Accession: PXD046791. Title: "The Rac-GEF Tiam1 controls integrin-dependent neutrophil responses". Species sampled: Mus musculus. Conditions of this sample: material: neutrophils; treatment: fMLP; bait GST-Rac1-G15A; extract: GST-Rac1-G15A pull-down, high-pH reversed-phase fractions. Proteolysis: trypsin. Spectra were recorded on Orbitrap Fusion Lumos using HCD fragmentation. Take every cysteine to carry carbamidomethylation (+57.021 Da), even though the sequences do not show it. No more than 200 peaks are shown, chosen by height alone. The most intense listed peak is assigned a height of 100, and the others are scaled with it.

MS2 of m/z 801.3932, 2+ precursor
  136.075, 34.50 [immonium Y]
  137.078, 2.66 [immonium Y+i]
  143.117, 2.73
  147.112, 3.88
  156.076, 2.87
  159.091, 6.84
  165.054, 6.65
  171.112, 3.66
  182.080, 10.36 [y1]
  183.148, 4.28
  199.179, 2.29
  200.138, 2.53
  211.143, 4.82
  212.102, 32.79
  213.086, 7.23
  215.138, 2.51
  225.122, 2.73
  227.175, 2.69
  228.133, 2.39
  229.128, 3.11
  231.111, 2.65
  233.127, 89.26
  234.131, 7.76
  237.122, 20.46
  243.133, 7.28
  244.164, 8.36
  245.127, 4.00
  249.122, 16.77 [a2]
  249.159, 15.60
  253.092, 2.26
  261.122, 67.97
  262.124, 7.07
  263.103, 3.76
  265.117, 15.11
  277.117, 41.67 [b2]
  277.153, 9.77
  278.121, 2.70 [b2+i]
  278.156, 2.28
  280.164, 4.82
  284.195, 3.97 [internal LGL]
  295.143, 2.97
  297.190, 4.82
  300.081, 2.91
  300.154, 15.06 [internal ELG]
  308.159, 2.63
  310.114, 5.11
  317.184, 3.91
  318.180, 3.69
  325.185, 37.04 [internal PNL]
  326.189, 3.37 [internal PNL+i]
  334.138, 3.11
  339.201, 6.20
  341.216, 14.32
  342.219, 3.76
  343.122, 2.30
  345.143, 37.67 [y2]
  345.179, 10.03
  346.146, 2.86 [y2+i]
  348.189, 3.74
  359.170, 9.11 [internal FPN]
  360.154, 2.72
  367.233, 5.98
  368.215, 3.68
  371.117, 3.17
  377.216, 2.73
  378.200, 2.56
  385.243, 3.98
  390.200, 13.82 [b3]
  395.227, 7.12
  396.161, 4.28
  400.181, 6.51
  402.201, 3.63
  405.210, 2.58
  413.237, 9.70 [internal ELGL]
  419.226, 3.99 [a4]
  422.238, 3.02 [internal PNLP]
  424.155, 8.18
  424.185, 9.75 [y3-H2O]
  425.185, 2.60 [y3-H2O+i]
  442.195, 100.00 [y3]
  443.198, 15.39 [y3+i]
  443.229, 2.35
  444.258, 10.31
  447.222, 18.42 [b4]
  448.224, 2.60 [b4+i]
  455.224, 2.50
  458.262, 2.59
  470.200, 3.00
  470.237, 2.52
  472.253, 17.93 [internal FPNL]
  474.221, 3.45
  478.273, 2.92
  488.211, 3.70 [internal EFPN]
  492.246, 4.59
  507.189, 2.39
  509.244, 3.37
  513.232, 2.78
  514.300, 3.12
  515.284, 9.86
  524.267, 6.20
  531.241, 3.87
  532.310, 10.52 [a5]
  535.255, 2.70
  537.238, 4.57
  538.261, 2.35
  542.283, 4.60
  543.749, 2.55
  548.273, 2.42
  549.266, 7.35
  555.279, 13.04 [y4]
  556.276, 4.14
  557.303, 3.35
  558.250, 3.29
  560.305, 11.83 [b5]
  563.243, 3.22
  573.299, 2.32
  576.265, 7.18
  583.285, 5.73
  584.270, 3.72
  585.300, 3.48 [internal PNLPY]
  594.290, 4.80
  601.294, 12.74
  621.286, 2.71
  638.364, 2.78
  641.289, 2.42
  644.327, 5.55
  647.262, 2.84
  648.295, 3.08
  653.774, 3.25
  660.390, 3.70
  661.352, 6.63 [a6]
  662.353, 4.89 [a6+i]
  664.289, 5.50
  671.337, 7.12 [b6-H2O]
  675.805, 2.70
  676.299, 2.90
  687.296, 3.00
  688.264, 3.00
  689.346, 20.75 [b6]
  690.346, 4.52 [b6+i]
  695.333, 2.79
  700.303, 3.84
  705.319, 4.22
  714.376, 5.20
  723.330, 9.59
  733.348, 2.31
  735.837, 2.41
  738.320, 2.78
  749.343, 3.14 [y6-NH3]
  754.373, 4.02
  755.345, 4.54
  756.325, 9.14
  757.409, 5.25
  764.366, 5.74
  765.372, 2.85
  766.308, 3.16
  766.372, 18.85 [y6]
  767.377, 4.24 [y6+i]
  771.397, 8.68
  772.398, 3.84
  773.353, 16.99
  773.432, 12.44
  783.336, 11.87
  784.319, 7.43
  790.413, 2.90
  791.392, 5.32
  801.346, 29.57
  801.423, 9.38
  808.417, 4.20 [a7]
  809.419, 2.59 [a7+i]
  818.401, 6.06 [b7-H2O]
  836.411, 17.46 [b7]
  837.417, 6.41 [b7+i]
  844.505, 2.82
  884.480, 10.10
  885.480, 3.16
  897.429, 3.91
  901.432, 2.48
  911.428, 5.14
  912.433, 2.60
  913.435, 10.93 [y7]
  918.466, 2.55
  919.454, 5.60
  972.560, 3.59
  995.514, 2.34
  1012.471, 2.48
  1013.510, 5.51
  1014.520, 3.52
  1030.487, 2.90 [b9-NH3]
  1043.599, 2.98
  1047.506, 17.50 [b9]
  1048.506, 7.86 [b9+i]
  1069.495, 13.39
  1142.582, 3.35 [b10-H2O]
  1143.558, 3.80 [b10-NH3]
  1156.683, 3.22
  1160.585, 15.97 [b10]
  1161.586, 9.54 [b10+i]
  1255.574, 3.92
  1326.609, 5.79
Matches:
* FELGLEFPNLPYY (prob. 0.99)
PTMs: none; Error: -5.9 ppm; Share of listed intensity explained: 40%; Bond coverage: 10 of 12; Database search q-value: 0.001; Protein match: Glutathione S-transferase class-mu 26 kDa isozyme (P08515); Species: Schistosoma japonicum; Observed mass: 1600.772 Da; Termini: one end was not made by the enzyme; Order not shown by the fragments: F1-E2, P8-N9